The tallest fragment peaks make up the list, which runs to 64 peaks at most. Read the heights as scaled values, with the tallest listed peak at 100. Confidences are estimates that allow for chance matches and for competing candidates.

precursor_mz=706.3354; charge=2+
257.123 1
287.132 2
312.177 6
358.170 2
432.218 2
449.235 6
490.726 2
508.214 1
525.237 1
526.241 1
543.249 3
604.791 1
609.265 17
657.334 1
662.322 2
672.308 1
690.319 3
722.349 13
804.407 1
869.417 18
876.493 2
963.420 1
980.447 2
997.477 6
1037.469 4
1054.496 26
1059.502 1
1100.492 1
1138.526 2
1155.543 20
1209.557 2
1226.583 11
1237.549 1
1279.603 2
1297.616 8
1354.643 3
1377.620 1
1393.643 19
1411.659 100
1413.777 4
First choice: GGAATGQFLC[Carbamidomethyl]HHR
P(correct): 0.99
PTMs: carbamidomethylation on C10
Elemental formula: C59H90N22O17S
Calculated mass: 1410.6575 Da
Mass error: -0.9 ppm
Source protein: 4-trimethylaminobutyraldehyde dehydrogenase (Aldh9a1, Q9JLJ2)
Location: 211-223
Neutral mass: 1410.656 Da
Cleavage: one end was not made by the enzyme
Explained peaks:
257.123 1 b4
287.132 2 internal TGQ
312.177 6 y2
358.170 2 b5
432.218 2 n/a
449.235 6 y3
490.726 2 y7-17^2
508.214 1 n/a
525.237 1 b7-18
526.241 1 n/a
543.249 3 b7
604.791 1 y10-18^2
609.265 17 y4
657.334 1 n/a
662.322 2 a8
672.308 1 b8-18
690.319 3 b8
722.349 13 y5
804.407 1 n/a
869.417 18 y6
876.493 2 n/a
963.420 1 n/a
980.447 2 y7-17
997.477 6 y7
1037.469 4 y8-17
1054.496 26 y8
1059.502 1 n/a
1100.492 1 b11
1138.526 2 y9-17
1155.543 20 y9
1209.557 2 y10-17
1226.583 11 y10
1237.549 1 b12
1279.603 2 y11-18
1297.616 8 y11
1354.643 3 y12
1377.620 1 n/a
1393.643 19 n/a
1411.659 100 precursor
1413.777 4 n/a

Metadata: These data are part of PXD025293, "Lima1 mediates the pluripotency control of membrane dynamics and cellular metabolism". The biological material was derived from Mus musculus. For digestion, trypsin was used. MS instrument: timsTOF Pro. Peaks come from MaxQuant's processed lists, in which most multiply charged fragments are given as 1+.